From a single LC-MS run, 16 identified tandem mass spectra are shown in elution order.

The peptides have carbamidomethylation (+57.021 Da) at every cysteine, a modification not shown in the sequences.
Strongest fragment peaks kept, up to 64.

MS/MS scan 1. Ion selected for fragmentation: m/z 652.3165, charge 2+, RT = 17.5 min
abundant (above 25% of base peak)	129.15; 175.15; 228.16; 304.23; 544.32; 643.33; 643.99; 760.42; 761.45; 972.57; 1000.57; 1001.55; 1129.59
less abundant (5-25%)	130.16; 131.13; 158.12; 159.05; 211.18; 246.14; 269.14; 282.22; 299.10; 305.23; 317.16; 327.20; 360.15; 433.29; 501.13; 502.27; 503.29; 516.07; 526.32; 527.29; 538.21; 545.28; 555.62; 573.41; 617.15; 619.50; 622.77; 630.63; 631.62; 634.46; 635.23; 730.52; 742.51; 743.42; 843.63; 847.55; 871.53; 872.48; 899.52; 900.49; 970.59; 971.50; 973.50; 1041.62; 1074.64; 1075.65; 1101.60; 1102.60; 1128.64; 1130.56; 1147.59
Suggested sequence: ASSAARPTEEER
Match probability: 99%
Interpreted peaks:
158.12	y(1)-NH3
159.05	b(2)
175.15	y(1)
228.16	b(3)-H2O
246.14	b(3)
299.10	b(4)-H2O
304.23	y(2)
317.16	b(4)
360.15	a(5)
433.29	y(3)
526.32	b(6)-H2O
527.29	b(6)-NH3
544.32	b(6)
573.41	y(10) 2+
617.15	y(11) 2+
643.33	precursor-H2O 2+
742.51	b(8)
743.42	y(6)-NH3
760.42	y(6)
761.45	y(6) 13C
871.53	b(9)
872.48	b(9) 13C
899.52	y(7)-NH3
900.49	y(7)-NH3 13C
1000.57	b(10)
1001.55	b(10) 13C
1101.60	a(11)
1128.64	y(10)-NH3
1129.59	b(11)
1130.56	b(11) 13C

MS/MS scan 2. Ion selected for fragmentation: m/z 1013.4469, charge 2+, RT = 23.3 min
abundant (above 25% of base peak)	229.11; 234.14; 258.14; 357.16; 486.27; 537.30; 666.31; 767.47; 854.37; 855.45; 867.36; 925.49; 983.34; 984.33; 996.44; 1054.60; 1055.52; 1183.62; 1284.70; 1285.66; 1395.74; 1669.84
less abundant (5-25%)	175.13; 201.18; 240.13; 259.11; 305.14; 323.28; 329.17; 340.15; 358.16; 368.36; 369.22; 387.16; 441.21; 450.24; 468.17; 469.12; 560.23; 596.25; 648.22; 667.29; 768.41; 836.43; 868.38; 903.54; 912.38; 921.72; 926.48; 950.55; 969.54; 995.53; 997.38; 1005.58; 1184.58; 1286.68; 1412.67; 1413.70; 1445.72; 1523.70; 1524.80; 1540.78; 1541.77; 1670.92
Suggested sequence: GAEVEQQTEEASTESSESK
Match probability: 99%
Interpreted peaks:
234.14	y(2)
240.13	b(3)-H2O
258.14	b(3)
329.17	a(4)
357.16	b(4)
450.24	y(4)
468.17	b(5)-H2O
486.27	b(5)
537.30	y(5)
596.25	b(6)-H2O
666.31	y(6)
667.29	y(6) 13C
767.47	y(7)
836.43	y(8)-H2O
854.37	y(8)
855.45	y(8) 13C
925.49	y(9)
926.48	y(9) 13C
1054.60	y(10)
1055.52	y(10) 13C
1183.62	y(11)
1184.58	y(11) 13C
1284.70	y(12)
1285.66	y(12) 13C
1412.67	y(13)
1413.70	y(13) 13C
1523.70	y(14)-NH3
1524.80	y(14)-NH3 13C
1540.78	y(14)
1541.77	y(14) 13C
1669.84	y(15)
1670.92	y(15) 13C

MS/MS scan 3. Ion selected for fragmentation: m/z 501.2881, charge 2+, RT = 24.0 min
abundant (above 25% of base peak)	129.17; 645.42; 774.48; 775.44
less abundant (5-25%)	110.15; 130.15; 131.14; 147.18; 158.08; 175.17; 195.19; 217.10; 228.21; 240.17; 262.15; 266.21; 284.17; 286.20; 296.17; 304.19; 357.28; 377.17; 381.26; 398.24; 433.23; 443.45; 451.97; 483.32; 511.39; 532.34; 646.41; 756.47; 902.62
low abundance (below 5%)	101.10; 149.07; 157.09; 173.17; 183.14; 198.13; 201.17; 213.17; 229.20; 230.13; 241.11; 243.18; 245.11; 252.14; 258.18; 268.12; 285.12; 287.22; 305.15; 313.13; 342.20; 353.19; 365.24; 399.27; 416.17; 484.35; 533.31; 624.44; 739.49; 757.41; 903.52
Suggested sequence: VKELVEER
Match probability: 99%
Interpreted peaks:
175.17	y(1)
228.21	b(2)
286.20	y(2)-H2O
304.19	y(2)
357.28	b(3)
433.23	y(3)
451.97	y(7) 2+
532.34	y(4)
533.31	y(4) 13C
645.42	y(5)
646.41	y(5) 13C
756.47	y(6)-H2O
774.48	y(6)
775.44	y(6) 13C
902.62	y(7)
903.52	y(7) 13C

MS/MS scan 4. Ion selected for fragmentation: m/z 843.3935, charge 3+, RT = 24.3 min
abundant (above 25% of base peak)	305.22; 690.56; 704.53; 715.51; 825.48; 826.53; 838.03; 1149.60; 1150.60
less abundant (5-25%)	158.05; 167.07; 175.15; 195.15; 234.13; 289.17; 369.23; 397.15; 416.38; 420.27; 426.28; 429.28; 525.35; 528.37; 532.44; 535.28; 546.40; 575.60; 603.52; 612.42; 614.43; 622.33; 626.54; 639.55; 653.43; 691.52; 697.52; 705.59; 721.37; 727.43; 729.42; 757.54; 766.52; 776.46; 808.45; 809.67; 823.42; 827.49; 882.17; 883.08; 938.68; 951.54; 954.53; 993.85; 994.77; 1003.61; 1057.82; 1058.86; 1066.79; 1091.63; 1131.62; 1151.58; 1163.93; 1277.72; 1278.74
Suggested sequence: TTGHQQLGMHCKPTTEVSDDASK
Match probability: 99%
Interpreted peaks:
175.15	a(2)
234.13	y(2)
305.22	y(3)
369.23	a(4)
397.15	b(4)
420.27	y(4)
525.35	b(5)
535.28	y(5)
546.40	b(10) 2+
575.60	y(11) 2+
622.33	y(6)
626.54	b(11) 2+
639.55	y(12) 2+
653.43	b(6)
690.56	b(12) 2+
721.37	y(7)
766.52	b(7)
823.42	b(8)
882.17	y(16) 2+
938.68	y(17) 2+
951.54	y(9)
954.53	b(9)
1066.79	y(19) 2+
1091.63	b(10)
1131.62	y(11)-H2O
1149.60	y(11)
1150.60	y(11) 13C
1163.93	y(21) 2+
1277.72	y(12)
1278.74	y(12) 13C

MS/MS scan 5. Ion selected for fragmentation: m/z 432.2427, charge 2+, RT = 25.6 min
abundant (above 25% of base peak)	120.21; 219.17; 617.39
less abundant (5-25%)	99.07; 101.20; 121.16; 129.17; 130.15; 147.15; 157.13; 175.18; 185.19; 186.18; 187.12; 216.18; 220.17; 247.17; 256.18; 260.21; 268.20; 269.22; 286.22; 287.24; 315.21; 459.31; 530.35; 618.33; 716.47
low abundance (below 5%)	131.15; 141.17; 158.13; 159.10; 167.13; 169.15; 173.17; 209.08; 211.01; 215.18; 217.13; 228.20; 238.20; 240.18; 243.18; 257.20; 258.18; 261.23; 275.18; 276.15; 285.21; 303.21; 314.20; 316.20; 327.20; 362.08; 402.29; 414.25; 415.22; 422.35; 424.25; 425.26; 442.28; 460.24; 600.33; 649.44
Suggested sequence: FVSAGVQR
Match probability: 99%
Interpreted peaks:
157.13	y(1)-H2O
175.18	y(1)
219.17	a(2)
247.17	b(2)
285.21	y(2)-H2O
286.22	y(2)-NH3
303.21	y(2)
402.29	y(3)
442.28	y(4)-NH3
459.31	y(4)
460.24	y(4) 13C
530.35	y(5)
600.33	y(6)-NH3
617.39	y(6)
618.33	y(6) 13C
716.47	y(7)

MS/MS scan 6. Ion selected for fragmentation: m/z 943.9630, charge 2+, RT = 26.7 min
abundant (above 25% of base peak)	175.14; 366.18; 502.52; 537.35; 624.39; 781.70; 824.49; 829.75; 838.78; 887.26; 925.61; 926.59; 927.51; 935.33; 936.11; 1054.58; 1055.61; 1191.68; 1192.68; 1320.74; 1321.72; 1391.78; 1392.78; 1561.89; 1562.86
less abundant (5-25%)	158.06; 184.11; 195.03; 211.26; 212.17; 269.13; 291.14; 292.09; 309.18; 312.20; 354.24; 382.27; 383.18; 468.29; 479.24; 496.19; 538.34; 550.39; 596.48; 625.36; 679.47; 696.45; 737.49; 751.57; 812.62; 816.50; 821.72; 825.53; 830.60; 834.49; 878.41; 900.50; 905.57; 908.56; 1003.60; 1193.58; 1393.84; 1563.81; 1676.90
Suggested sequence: NPNGLAEHETSLSPQHR
Match probability: 99%
Interpreted peaks:
175.14	y(1)
184.11	a(2)
195.03	b(2)-NH3
212.17	b(2)
309.18	b(3)-NH3
312.20	y(2)
366.18	b(4)-NH3
383.18	b(4)
468.29	a(5)
479.24	b(5)-NH3
496.19	b(5)
537.35	y(4)
538.34	y(4) 13C
550.39	b(6)-NH3
596.48	y(10) 2+
624.39	y(5)
625.36	y(5) 13C
679.47	b(7)-NH3
696.45	b(7)
737.49	y(6)
781.70	y(14) 2+
816.50	b(8)-NH3
824.49	y(7)
825.53	y(7) 13C
838.78	y(15) 2+
887.26	y(16) 2+
908.56	y(8)-NH3
925.61	y(8)
935.33	precursor-H2O 2+
1054.58	y(9)
1055.61	y(9) 13C
1191.68	y(10)
1192.68	y(10) 13C
1320.74	y(11)
1321.72	y(11) 13C
1391.78	y(12)
1392.78	y(12) 13C
1561.89	y(14)
1562.86	y(14) 13C

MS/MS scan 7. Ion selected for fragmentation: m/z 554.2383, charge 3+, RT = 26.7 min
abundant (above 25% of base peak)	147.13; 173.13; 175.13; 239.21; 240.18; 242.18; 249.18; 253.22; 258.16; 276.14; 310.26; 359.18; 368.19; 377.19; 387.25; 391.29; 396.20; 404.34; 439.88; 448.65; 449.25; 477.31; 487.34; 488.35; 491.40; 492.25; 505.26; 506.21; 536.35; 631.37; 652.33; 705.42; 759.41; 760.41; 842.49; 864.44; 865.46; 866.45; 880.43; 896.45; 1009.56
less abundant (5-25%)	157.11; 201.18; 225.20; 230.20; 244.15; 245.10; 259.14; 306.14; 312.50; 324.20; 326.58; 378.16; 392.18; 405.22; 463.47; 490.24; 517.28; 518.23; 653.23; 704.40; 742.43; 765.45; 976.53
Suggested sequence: HTEHFEDICSEEK
Match probability: 99%
Interpreted peaks:
147.13	y(1)
239.21	b(2)
253.22	b(4) 2+
276.14	y(2)
326.58	y(5) 2+ or b(5) 2+
368.19	b(3)
387.25	y(3)-H2O
391.29	b(6) 2+
405.22	y(3)
448.65	b(7) 2+
492.25	y(4)
652.33	y(5) or b(5)
765.45	y(6)
880.43	y(7)
896.45	b(7)
1009.56	b(8) or y(8)

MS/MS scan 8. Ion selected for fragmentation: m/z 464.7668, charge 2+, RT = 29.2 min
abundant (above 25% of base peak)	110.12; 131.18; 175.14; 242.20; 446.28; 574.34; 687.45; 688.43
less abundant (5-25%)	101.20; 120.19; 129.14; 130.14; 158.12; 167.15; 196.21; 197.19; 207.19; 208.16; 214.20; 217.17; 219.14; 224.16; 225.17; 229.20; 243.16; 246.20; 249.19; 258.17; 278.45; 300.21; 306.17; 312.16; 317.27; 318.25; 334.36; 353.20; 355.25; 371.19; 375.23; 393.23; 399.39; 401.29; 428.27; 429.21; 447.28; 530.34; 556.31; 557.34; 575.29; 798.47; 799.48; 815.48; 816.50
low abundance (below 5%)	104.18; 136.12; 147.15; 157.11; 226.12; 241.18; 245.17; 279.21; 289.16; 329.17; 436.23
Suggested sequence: LQLQEAAR
Match probability: 99%
Interpreted peaks:
157.11	y(1)-H2O
158.12	y(1)-NH3
175.14	y(1)
214.20	a(2)
224.16	b(2)-H2O
225.17	b(2)-NH3
229.20	y(2)-NH3
242.20	b(2)
246.20	y(2)
300.21	y(3)-NH3
317.27	y(3)
355.25	b(3)
399.39	y(7)-H2O 2+
428.27	y(4)-H2O
429.21	y(4)-NH3
446.28	y(4)
556.31	y(5)-H2O
557.34	y(5)-NH3
574.34	y(5)
575.29	y(5) 13C
687.45	y(6)
688.43	y(6) 13C
798.47	y(7)-NH3
799.48	y(7)-NH3 13C
815.48	y(7)
816.50	y(7) 13C

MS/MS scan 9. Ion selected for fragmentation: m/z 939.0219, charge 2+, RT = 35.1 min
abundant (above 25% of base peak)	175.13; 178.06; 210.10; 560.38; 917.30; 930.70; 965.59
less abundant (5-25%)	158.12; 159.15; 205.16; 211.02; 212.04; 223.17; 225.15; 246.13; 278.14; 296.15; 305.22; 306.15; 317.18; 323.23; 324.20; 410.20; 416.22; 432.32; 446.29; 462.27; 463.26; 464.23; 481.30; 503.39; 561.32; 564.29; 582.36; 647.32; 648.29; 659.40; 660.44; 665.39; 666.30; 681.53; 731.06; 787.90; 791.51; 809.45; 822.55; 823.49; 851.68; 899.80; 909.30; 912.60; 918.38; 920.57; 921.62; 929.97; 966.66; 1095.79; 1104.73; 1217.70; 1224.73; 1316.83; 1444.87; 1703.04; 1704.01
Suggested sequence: TSGAVQVLRPSQHVLER
Match probability: 99%
Interpreted peaks:
158.12	y(1)-NH3
175.13	y(1)
246.13	b(3)
317.18	b(4)
416.22	b(5)
681.53	b(13) 2+
731.06	b(14) 2+
912.60	b(9)
929.97	precursor-H2O 2+
965.59	y(8)
966.66	y(8) 13C
1104.73	y(9)-NH3
1217.70	y(10)-NH3
1224.73	b(12)
1316.83	y(11)-NH3
1444.87	y(12)-NH3
1703.04	b(16)
1704.01	b(16) 13C

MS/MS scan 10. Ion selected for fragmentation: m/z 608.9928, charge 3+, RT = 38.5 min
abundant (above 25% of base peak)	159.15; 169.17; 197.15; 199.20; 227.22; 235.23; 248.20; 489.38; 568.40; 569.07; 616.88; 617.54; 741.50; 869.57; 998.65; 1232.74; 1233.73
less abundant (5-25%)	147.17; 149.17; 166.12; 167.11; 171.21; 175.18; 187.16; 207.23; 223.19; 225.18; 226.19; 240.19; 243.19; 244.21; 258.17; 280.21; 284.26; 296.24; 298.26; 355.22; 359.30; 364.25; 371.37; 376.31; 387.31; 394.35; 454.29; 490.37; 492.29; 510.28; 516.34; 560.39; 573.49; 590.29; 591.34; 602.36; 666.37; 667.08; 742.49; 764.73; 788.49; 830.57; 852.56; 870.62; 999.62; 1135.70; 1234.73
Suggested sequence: APEPVVPHEQPQEVLR
Match probability: 99%
Interpreted peaks:
169.17	b(2)
175.18	y(1)
280.21	b(3)-H2O
298.26	b(3)
371.37	y(6) 2+
387.31	y(3)
510.28	y(13) 3+
516.34	y(4)
568.40	y(9) 2+
591.34	b(11) 2+
616.88	y(10) 2+
666.37	y(11) 2+
741.50	y(6)
742.49	y(6) 13C
764.73	y(13) 2+
852.56	y(7)-NH3
869.57	y(7)
870.62	y(7) 13C
998.65	y(8)
999.62	y(8) 13C
1135.70	y(9)
1232.74	y(10)
1233.73	y(10) 13C

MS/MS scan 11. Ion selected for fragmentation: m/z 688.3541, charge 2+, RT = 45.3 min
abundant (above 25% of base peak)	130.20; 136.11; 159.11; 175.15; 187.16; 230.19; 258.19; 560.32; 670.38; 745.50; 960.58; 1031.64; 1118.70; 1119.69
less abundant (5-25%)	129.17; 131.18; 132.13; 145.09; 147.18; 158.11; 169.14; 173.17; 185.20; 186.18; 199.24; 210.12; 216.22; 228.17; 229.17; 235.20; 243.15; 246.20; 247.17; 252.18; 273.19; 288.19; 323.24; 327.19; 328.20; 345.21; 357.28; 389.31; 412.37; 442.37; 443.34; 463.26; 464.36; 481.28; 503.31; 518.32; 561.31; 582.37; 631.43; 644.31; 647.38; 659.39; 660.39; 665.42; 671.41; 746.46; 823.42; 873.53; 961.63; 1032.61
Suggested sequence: AWSASQNLETLR
Match probability: 99%
Interpreted peaks:
158.11	y(1)-NH3
159.11	imm(W)
175.15	y(1)
230.19	a(2)
258.19	b(2)
288.19	y(2)
327.19	b(3)-H2O
345.21	b(3)
389.31	y(3)
503.31	b(5)
518.32	y(4)
631.43	y(5)
745.50	y(6)
746.46	y(6) 13C
873.53	y(7)
960.58	y(8)
961.63	y(8) 13C
1031.64	y(9)
1032.61	y(9) 13C
1118.70	y(10)
1119.69	y(10) 13C

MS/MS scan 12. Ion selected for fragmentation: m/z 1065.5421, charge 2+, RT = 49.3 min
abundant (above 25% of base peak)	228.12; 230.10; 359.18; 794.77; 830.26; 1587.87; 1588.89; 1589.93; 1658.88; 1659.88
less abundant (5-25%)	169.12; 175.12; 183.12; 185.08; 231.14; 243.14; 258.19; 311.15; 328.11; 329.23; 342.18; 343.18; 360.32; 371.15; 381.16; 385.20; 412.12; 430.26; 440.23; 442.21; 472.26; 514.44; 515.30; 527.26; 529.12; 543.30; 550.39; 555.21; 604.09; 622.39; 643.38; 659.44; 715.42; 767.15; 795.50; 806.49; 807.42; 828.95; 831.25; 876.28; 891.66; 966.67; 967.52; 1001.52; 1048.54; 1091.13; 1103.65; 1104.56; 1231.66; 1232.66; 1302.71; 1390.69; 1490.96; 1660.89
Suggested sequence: TQEIAPTSAQHCYELLLR
Match probability: 99%
Interpreted peaks:
175.12	y(1)
230.10	b(2)
342.18	b(3)-NH3
359.18	b(3)
360.32	b(3) 13C
472.26	b(4)
514.44	y(4)
515.30	a(5)
543.30	b(5)
622.39	b(6)-H2O
643.38	y(5)
794.77	y(13) 2+
806.49	y(6)
830.26	y(14) 2+
966.67	y(7)
967.52	y(7) 13C
1103.65	y(8)
1104.56	y(8) 13C
1231.66	y(9)
1232.66	y(9) 13C
1302.71	y(10)
1587.87	y(13)
1588.89	y(13) 13C
1658.88	y(14)
1659.88	y(14) 13C

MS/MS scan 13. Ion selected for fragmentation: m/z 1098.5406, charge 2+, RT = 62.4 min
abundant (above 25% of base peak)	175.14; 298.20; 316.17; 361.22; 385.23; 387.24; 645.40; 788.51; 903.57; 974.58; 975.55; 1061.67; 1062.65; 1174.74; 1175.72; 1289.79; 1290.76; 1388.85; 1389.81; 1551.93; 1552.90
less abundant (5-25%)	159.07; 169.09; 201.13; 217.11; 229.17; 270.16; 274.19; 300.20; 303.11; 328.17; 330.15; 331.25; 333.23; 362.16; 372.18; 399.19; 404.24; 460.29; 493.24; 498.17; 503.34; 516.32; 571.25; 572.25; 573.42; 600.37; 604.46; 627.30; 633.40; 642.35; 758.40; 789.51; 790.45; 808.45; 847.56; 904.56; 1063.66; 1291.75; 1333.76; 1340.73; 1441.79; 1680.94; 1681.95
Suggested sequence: DTVAEEYVDLSADNTLVSVR
Match probability: 99%
Interpreted peaks:
175.14	y(1)
217.11	b(2)
274.19	y(2)
298.20	b(3)-H2O
316.17	b(3)
361.22	y(3)
362.16	y(3) 13C
387.24	b(4)
460.29	y(4)
516.32	b(5)
573.42	y(5)
627.30	b(6)-H2O
645.40	b(6) or y(12) 2+
788.51	y(7)
789.51	y(7) 13C
790.45	b(7)-H2O
808.45	b(7)
903.57	y(8)
904.56	y(8) 13C
974.58	y(9)
975.55	y(9) 13C
1061.67	y(10)
1062.65	y(10) 13C
1174.74	y(11)
1175.72	y(11) 13C
1289.79	y(12)
1290.76	y(12) 13C
1388.85	y(13)
1389.81	y(13) 13C
1551.93	y(14)
1552.90	y(14) 13C
1680.94	y(15)
1681.95	y(15) 13C

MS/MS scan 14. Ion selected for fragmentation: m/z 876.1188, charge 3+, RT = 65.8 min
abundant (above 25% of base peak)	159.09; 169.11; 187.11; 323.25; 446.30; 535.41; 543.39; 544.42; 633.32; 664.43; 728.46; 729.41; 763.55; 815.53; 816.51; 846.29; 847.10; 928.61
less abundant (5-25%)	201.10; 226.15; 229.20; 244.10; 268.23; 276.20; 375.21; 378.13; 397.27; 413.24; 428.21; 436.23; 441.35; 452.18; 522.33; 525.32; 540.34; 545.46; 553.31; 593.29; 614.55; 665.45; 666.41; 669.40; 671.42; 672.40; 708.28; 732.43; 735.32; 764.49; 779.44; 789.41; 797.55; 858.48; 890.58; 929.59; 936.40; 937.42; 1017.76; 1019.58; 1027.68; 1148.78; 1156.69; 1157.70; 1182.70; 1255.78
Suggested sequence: GEGSDFDVEPPKIVEVLSGGAPAVEK
Match probability: 99%
Interpreted peaks:
159.09	a(2)
169.11	b(2)-H2O
187.11	b(2)
226.15	b(3)-H2O
244.10	b(3)
276.20	y(2)
375.21	y(3)
428.21	b(5)-H2O or y(4)-H2O
446.30	y(4)
525.32	y(5)-H2O
543.39	y(5)
544.42	y(5) 13C
593.29	b(6)
614.55	y(6)
671.42	y(7)
708.28	b(7)
728.46	y(8)
729.41	y(8) 13C
789.41	b(8)-H2O
797.55	y(16) 2+ or y(9)-H2O
815.53	y(9)
816.51	y(9) 13C
846.29	y(17) 2+
928.61	y(10)
929.59	y(10) 13C
936.40	b(9)
1017.76	y(20) 2+
1027.68	y(11)
1148.78	y(22) 2+
1156.69	y(12)
1157.70	y(12) 13C
1255.78	y(13)

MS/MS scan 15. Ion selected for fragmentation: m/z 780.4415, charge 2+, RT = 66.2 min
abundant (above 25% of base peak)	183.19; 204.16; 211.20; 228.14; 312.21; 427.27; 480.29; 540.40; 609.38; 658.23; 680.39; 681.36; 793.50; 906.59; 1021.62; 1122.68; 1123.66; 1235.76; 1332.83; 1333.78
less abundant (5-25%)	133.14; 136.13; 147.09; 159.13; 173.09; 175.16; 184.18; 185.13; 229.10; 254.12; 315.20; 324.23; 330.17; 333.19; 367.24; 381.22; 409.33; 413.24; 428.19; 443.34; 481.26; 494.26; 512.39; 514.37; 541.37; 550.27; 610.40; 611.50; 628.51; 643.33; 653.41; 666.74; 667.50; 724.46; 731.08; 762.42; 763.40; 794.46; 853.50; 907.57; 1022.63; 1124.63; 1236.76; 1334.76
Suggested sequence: VKPLTDILAEFEGK
Match probability: 99%
Interpreted peaks:
147.09	y(1)
204.16	y(2)
211.20	b(2)-NH3
228.14	b(2)
333.19	y(3)
480.29	y(4)
481.26	y(4) 13C
609.38	y(5)
610.40	y(5) 13C
680.39	y(6)
681.36	y(6) 13C
731.08	y(13) 2+
793.50	y(7)
794.46	y(7) 13C
906.59	y(8)
907.57	y(8) 13C
1021.62	y(9)
1022.63	y(9) 13C
1122.68	y(10)
1123.66	y(10) 13C
1235.76	y(11)
1236.76	y(11) 13C
1332.83	y(12)
1333.78	y(12) 13C

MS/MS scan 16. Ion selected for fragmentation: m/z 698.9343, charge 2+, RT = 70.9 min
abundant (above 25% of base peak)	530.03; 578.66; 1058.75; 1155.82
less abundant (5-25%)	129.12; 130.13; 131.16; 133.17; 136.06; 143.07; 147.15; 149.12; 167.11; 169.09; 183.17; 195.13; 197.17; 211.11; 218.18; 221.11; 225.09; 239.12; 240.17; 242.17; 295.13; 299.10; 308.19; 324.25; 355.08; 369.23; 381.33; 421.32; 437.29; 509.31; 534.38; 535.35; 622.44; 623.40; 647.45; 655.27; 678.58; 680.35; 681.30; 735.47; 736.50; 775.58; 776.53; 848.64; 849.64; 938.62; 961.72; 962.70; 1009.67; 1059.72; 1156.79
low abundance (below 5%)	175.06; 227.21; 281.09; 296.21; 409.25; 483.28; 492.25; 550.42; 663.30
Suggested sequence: AAVPPLLILQYAK
Match probability: 99%
Interpreted peaks:
129.12	y(1)-H2O
136.06	imm(Y)
143.07	b(2)
147.15	y(1)
218.18	y(2)
242.17	b(3)
381.33	y(3)
492.25	y(4)-NH3
509.31	y(4)
530.03	y(9) 2+
578.66	y(10) 2+
622.44	y(5)
623.40	y(5) 13C
735.47	y(6)
736.50	y(6) 13C
775.58	b(8)
776.53	b(8) 13C
848.64	y(7)
849.64	y(7) 13C
961.72	y(8)
962.70	y(8) 13C
1058.75	y(9)
1059.72	y(9) 13C
1155.82	y(10)
1156.79	y(10) 13C

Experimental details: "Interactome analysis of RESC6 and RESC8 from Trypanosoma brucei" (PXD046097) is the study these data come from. Sampled organism(s): Trypanosoma brucei. Conditions of this sample: strain: procyclic form 29-13; material: mitochondrial extract; extract: streptavidin pulldown of biotinylated proteins; genotype: RESC6-TurboID, RESC14 RNAi. The digesting enzyme was trypsin. Instrument used: Orbitrap Fusion Lumos. Fragmentation used: HCD. Fragment tolerance: 0.5 m/z.